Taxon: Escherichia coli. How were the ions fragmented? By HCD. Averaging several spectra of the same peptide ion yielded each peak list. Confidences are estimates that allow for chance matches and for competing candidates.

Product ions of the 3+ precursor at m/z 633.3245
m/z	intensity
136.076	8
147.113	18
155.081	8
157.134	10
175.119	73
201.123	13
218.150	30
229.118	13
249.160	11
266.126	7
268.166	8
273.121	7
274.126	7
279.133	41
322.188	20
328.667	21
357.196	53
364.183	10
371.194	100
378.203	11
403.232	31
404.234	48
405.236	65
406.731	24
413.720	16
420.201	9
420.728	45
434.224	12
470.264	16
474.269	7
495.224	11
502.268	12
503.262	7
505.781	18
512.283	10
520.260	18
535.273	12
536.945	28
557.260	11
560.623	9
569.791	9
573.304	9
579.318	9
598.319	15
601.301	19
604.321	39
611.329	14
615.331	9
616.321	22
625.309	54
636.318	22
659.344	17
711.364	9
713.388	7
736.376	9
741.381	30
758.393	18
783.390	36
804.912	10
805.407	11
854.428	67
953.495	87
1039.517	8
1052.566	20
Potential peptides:
#1 LAHAM(cam)GAHVVAFTTSEAK, 80%
#2 LAHAMGAH(cam)VVAFTTSEAK, 15%
The doubt is over which residue is modified.
Protein match: Aldehyde reductase YahK (yahK, P75691)
Annotated peaks under the best match: 147.11 = y1, 157.13 = a2, 201.12 = y2-NH3, 218.15 = y2, 266.13 = internal-GAH, 322.19 = b3, 434.22 = y4, 535.27 = y5, 636.32 = y6, 659.34 = y13 2+, 783.39 = y7, 854.43 = y8, 953.50 = y9, 1052.57 = y10